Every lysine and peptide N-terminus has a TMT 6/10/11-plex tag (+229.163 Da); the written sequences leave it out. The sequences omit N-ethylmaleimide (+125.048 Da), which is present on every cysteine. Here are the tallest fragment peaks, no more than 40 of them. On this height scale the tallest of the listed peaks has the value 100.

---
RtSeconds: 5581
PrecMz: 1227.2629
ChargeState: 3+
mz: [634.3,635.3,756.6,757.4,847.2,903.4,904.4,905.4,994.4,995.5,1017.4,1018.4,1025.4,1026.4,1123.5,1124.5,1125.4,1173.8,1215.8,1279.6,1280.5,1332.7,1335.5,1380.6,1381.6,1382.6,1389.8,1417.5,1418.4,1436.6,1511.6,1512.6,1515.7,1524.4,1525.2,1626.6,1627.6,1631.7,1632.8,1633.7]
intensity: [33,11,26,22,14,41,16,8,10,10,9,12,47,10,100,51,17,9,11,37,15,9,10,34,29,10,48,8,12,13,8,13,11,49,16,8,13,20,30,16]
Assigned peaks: 1123.5 is b8 | 1124.5 is b8 M+1 | 1025.4 is y19++ | 903.4 is y9 | 1279.6 is y24++ | 1380.6 is y13 | 634.3 is y6 | 1632.8 is y30++ | 1381.6 is y13 M+1 | 1631.7 is b13 | 904.4 is y9 M+1 | 1018.4 is b17-H2O++ | 635.3 is y6 M+1 | 994.4 is b7 | 1017.4 is y10 | 1173.8 is y22++ | 1511.6 is y14 | 1626.6 is y15
Proposed peptide: DANSTEFEPNTPVPLVIDMPEHNPGDLGGTMR
Reliability: high, 90%
Monoisotopic mass: 3678.7497 Da | Precursor error: +4.7 ppm | Intensity explained: 58% | Backbone bonds with an ion: 11 of 31 | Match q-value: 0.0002

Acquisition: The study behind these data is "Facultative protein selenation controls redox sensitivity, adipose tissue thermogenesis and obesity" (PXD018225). The sample comes from Mus musculus. Cleaved with trypsin. Mass spectrometer: LTQ Orbitrap Velos. Fragmentation method: CID. Low-resolution MS/MS; allow 0.5 m/z on fragment masses.